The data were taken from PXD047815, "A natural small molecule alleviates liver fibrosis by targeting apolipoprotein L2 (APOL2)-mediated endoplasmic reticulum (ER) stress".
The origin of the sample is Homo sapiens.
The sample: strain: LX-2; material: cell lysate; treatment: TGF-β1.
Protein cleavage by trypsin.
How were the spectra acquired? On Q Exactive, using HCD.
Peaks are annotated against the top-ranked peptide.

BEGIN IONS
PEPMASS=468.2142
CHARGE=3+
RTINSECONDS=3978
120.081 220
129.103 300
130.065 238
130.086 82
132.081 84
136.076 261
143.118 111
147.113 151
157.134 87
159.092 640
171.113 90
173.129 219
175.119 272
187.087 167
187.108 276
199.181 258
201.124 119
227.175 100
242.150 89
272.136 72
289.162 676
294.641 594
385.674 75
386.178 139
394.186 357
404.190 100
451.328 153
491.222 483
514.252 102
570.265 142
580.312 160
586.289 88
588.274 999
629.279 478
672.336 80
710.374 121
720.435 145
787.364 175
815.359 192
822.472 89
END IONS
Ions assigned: y1 at 175.12; y2 at 289.16; y3 at 404.19; y4 at 491.22; y5 at 588.27; y5(2+) at 294.64; b3 at 386.18; b5 at 629.28; b6 at 815.36; y2-NH3 at 272.14; y5-H2O at 570.27; a6 at 787.36; internal-NRWG at 514.25; internal-RWGW at 586.29; Imm-W at 159.09
Candidates, best first: {"DNRWGWPSDNR": "confident, 99%"}
PTMs: none; Elemental formula: C60H83N21O19; Precursor mass error: +2.4 ppm; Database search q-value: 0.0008